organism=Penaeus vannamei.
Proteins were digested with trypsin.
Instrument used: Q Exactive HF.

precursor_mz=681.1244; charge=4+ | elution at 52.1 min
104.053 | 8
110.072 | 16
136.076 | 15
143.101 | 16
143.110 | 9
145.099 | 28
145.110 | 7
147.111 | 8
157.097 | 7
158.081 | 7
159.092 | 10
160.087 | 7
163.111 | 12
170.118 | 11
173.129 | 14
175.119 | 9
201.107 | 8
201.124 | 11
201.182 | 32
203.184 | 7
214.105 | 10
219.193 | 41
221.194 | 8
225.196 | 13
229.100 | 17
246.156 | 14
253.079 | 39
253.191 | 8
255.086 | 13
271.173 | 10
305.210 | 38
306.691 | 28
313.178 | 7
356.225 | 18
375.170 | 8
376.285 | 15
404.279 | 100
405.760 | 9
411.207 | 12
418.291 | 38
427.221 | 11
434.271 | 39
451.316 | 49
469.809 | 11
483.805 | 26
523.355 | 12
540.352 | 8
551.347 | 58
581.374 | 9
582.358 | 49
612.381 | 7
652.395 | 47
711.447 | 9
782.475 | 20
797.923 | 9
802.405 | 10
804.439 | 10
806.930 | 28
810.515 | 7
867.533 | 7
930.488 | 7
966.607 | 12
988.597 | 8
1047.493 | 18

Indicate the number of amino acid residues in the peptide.
Length: 20 residues.

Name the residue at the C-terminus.
Lysine, symbol K.

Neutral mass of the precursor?
2720.468 Da, the result of (m/z minus 1.00728) times 4.

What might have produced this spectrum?
(+304.21)-VHAVVGVLSDDTDPMVTVMK(+304.21) [0.99]

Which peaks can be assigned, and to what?
imm. M = 104.05; imm. H = 110.07; internal VG = 157.10; internal LS-CO = 173.13; internal PM-CO = 201.11; internal LS = 201.12; internal PM = 229.10; b2(2+) = 271.17; whole tag = 305.21; b3(2+) = 306.69; b4(2+) = 356.23; a1 = 376.29; b1 = 404.28; b5(2+) = 405.76; b6(2+) = 434.27; y1 = 451.32; b7(2+) = 483.81; b8(2+) = 540.35; y2 = 582.36; b3 = 612.38; b4 = 711.45; y4 = 782.48; b13-H2O(2+) = 797.92; b13(2+) = 806.93; b5 = 810.52; b6 = 867.53; b7 = 966.61

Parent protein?
26S protease regulatory subunit 4 (C7M84_023157, A0A3R7NCQ6), residues 117 to 136.